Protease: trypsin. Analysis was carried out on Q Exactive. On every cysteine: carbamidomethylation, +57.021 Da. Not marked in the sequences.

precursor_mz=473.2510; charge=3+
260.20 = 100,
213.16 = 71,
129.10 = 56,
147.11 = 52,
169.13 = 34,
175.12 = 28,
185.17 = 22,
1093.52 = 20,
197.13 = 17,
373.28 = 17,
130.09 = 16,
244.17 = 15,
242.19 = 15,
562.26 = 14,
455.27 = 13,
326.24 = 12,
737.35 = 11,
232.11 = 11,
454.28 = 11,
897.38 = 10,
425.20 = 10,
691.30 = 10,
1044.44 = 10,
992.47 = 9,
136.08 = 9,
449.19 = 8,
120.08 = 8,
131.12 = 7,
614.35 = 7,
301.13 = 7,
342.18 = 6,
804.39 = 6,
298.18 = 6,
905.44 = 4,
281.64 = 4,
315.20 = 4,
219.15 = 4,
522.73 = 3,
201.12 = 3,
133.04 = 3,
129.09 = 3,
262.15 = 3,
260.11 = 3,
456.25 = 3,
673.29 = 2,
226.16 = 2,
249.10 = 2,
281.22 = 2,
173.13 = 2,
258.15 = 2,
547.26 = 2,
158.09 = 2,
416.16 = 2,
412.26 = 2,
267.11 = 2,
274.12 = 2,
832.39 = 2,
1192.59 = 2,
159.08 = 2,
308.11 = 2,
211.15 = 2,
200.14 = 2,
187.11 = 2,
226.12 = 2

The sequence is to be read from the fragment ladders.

Neutral precursor mass: 1416.731 Da, from m/z 473.2510 at charge 3+.

Reading the y ions from the C-terminus, with water plus a proton (19.018) as the start:
y1 147.11: +128.09 = K
y3 425.20: +278.09 = perhaps D + Y, or F + M, or M + M(+15.99) (order unknown)
y4 562.26: +137.06 = H
y5 691.30: +129.04 = E
y6 804.39: +113.09 = L/I
y7 905.44: +101.05 = T
y8 992.47: +87.03 = S
y9 1093.52: +101.05 = T
y10 1192.59: +99.07 = V
MH+ exceeds the last y ion by 225.15, corresponding to perhaps K + P (order unknown)

b series (read from the N-terminus; start 1.007, a proton):
b2 226.16: +225.15 = perhaps K + P (order unknown)
b(n) 614.35: +388.19 = a gap of unknown composition

These singly charged ions give only part of the sequence: [gap 225.15]VTSTLEH[gap 278.09]K. Mass does not tell L from I, so L stands for either.

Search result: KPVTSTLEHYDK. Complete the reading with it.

KP weighs 225.148, for the gap of 225.15.
YD weighs 278.090, for the gap of 278.09.
The peptide's calculated mass is 1416.725 Da.

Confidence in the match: 99%
Annotation: {"129.10": "y1-H2O", "130.09": "y1-NH3", "136.08": "imm Y", "147.11": "y1", "226.16": "b2", "281.64": "y4 2+", "298.18": "int(PVT)", "416.16": "int(HYD)", "425.20": "y3", "547.26": "y9 2+", "562.26": "y4", "614.35": "b6", "673.29": "y5-H2O", "691.30": "y5", "804.39": "y6", "905.44": "y7", "992.47": "y8", "1093.52": "y9", "1192.59": "y10"}